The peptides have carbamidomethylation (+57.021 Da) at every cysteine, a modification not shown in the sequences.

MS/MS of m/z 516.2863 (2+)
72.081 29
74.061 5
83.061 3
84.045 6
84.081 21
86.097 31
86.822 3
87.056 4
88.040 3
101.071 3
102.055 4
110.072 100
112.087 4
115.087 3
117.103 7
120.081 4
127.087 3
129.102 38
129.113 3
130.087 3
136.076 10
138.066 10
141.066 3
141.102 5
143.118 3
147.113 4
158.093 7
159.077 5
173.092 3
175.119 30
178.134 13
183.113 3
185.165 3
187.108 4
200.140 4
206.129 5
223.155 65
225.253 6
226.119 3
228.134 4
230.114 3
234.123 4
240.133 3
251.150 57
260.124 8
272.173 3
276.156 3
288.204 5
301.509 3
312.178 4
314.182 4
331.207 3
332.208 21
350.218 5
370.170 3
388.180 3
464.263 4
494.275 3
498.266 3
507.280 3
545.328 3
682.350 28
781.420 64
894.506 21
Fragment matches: 175.119 y1 | 331.207 y3 | 494.275 y4 | 682.350 y6 | 781.420 y7 | 894.506 y8 | 251.150 b2 | 350.218 b3 | 158.093 y1-NH3 | 314.182 y3-NH3 | 332.208 b3-H2O | 223.155 a2 | 507.280 parent-H2O++ | 187.108 internal-VS | 72.081 imm(V) | 74.061 imm(T) | 86.097 imm(L/I) | 110.072 imm(H) | 112.087 imm(R-NH3) | 129.113 imm(R) | 136.076 imm(Y)
Shortlist:
1. HLVSTYGVR: 0.99
Precursor error: +2.0 ppm; Backbone bonds with an ion: 6 of 8; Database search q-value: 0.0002; Observed mass: 1030.558 Da; Residues whose order the peaks leave open: S4-T5, G7-V8

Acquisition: Organism(s): Streptomyces peucetius subsp. caesius. Peptides were generated by digestion with trypsin. The spectra come from Q Exactive HF, and fragmentation was by HCD.